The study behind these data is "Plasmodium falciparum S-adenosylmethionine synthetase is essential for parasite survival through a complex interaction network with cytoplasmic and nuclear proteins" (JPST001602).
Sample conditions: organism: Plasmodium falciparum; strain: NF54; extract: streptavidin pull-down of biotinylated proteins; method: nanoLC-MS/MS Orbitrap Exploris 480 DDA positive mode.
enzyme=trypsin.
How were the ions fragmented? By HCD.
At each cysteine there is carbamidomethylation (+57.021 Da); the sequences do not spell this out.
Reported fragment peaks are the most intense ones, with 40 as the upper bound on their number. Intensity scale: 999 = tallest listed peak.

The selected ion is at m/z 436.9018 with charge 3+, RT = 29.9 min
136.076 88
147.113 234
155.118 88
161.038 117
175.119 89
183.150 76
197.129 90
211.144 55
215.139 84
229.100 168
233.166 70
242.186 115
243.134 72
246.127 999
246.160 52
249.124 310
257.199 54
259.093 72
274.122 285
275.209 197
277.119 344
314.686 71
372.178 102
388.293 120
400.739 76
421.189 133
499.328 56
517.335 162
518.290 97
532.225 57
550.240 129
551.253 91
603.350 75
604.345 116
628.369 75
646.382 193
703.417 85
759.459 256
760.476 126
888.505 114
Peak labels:
147.113,y1+
215.139,internal EL-CO
242.186,internal LK
243.134,internal EL
246.127,a2+
249.124,internal FE-CO
257.199,y2-H2O+
259.093,internal EE
274.122,b2+
275.209,y2+
277.119,internal FE
314.686,y5-H2O++
372.178,internal ELE
388.293,y3+
421.189,b3+
499.328,y4-H2O+
517.335,y4+
518.290,y8++
532.225,b4-H2O+
550.240,b4+
628.369,y5-H2O+
646.382,y5+
759.459,y6+
888.505,y7+
Peptide matches:
* CIFELEELKK - 0.99
Formula: C59H97N13O18S
Calculated monoisotopic mass: 1307.6795 Da
Precursor error: +3.1 ppm
Bonds covered: 8 of 9